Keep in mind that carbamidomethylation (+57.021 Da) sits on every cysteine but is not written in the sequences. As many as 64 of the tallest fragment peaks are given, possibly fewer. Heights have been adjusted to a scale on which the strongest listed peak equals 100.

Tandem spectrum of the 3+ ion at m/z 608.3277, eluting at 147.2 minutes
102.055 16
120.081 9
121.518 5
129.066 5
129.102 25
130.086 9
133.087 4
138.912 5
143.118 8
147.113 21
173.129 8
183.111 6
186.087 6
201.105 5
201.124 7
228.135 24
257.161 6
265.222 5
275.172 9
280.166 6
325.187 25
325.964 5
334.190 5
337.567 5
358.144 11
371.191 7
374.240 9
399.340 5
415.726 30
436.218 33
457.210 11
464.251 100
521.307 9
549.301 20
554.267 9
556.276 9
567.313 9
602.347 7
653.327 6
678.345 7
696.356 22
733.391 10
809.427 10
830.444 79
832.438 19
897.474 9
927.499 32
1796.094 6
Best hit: EPVQIELSPPMEVVQK
Probability correct: 99%
Lower-ranked matches: n/a
PTMs: none | Share of listed intensity explained: 80% | Backbone bonds with an ion: 9 of 15 | Source protein: RE1-silencing transcription factor (REST, Q13127) | Stretches of unproven order: E1-I5, L7-S8, E12-V13
Fragment assignments:
102.055,a1
129.102,y1-H2O
130.086,y1-NH3
147.113,y1
173.129,internal LS-CO
183.111,internal LS-H2O
201.124,internal LS
228.135,internal VQ
257.161,y2-H2O
275.172,y2
325.187,internal PVQ
358.144,internal PME
371.191,internal QIE
374.240,y3
415.726,y7^2+
436.218,b4-H2O
457.210,internal PMEV
464.251,y8^2+
549.301,b5-H2O
554.267,internal PPMEV
556.276,internal PMEVV
567.313,b5
602.347,y5
678.345,b6-H2O
696.356,b6
733.391,y6
830.444,y7
927.499,y8

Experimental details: Biological source: Homo sapiens. Sample conditions: method: Q Exactive, LC-MS/MS. The proteins underwent trypsin digestion. Tandem mass spectra were obtained by HCD.